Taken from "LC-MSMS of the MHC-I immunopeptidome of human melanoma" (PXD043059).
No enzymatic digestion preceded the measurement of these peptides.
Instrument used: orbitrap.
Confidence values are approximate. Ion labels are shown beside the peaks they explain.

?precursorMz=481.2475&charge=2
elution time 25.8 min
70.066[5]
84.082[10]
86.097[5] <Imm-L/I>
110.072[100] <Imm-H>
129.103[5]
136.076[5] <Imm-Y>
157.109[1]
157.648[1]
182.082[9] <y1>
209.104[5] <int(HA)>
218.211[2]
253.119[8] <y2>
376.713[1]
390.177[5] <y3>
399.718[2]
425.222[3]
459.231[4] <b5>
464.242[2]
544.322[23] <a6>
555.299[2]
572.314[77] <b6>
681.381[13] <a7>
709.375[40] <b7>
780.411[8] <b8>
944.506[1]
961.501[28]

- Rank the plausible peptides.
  {"RTSGGLHAY": "high"}